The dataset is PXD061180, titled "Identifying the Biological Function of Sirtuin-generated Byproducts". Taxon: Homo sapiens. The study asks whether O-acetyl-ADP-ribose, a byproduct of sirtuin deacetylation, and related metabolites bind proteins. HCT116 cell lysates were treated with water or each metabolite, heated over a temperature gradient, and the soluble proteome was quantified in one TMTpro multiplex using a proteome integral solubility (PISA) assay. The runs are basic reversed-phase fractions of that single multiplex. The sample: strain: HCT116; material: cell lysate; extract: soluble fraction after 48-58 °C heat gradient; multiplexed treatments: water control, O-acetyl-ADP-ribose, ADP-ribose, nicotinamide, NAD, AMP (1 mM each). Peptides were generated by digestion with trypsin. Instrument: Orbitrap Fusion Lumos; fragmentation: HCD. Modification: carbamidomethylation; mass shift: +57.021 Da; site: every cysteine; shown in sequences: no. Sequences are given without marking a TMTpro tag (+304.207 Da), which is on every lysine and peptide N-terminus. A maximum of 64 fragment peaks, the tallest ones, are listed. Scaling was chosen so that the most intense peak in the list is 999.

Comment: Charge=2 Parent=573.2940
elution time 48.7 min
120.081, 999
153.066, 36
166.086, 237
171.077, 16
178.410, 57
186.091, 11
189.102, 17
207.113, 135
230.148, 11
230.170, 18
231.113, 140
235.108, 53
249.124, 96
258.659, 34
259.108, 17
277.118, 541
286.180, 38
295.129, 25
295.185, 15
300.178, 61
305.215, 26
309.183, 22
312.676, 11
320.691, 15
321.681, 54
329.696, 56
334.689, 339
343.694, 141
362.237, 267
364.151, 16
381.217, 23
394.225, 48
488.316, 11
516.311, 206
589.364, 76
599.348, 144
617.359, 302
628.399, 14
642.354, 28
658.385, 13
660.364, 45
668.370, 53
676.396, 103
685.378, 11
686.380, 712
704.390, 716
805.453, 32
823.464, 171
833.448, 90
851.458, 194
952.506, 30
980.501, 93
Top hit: GPGTSFEF [0.99]
PTMs: only the fixed ones
Chemical formula: C47[13C]7H77N9[15N]2O16
Explained intensity: 78%
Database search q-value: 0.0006
Protein match: Parkinson disease protein 7 (PARK7, Q99497)
Residues: 157-164
Organism: Homo sapiens
Specificity: one end was not made by the enzyme
Residues the ladder does not order: P2-G3
Peak identities: 120.081: F immonium, 166.086: y1, 207.113: int. SF-CO, 235.108: int. SF, 277.118: y2-H2O, 295.129: y2, 305.215: whole tag, 362.237: b1, 364.151: int. SFE, 488.316: a3, 516.311: b3, 589.364: a4, 599.348: b4-H2O, 617.359: b4, 676.396: a5, 686.380: b5-H2O, 704.390: b5, 823.464: a6, 833.448: b6-H2O, 851.458: b6, 952.506: a7, 980.501: b7